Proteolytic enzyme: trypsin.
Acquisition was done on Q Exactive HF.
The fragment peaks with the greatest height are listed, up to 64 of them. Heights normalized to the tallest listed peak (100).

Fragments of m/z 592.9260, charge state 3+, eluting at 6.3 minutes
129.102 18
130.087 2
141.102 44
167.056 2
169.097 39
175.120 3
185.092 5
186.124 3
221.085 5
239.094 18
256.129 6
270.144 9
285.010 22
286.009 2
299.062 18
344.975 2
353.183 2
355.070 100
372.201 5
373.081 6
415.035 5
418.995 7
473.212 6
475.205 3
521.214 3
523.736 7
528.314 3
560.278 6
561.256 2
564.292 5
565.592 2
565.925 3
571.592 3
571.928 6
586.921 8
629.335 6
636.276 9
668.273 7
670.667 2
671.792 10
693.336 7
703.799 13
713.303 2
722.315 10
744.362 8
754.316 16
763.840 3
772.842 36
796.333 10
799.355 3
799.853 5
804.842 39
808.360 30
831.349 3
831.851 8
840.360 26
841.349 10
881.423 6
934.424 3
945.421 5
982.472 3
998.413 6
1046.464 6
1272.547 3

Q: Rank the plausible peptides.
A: PATTAC[+57.0215]ETHDEKNM[+15.9949]R [0.99]

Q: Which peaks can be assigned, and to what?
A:
m/z 141.10: a2
m/z 169.10: b2
m/z 804.84: y13(2+)
m/z 772.84: y13-CH4SO(2+)
m/z 808.36: y6
m/z 840.36: y14(2+)
m/z 754.32: y12(2+)
m/z 703.80: y11(2+)
m/z 722.32: y12-CH4SO(2+)
m/z 671.79: y11-CH4SO(2+)
m/z 796.33: y13-NH3(2+)
m/z 270.14: b3
m/z 636.28: y10-CH4SO(2+)
m/z 831.85: y14-NH3(2+)
m/z 744.36: y6-CH4SO
m/z 586.92: precursor-H2O(3+)
m/z 668.27: y10(2+)
m/z 693.34: y5
m/z 523.74: y8(2+)
m/z 629.34: y5-CH4SO
m/z 571.93: precursor-CH4SO(3+) isotope
m/z 881.42: y7-CH4SO
m/z 1046.46: y8
m/z 473.21: y7(2+)
m/z 564.29: y4
m/z 945.42: y7
m/z 372.20: y3-CH4SO
m/z 982.47: y8-CH4SO
m/z 175.12: y1
m/z 571.59: precursor-CH4SO(3+)
m/z 831.35: y14-H2O(2+)
m/z 713.30: b7-H2O
m/z 353.18: b4-H2O

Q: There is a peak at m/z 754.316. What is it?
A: It is y12(2+) at m/z 754.316: the last 12 residues (TACETHDEKNMR), charge 2+.

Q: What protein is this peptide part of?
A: Succinate dehydrogenase cytochrome b560 subunit, mitochondrial (100114948, A0A7M7QNQ1), residues 45 to 59; the same sequence is also encoded elsewhere (other genes: 1).

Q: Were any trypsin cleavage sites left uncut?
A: 1 (after K12).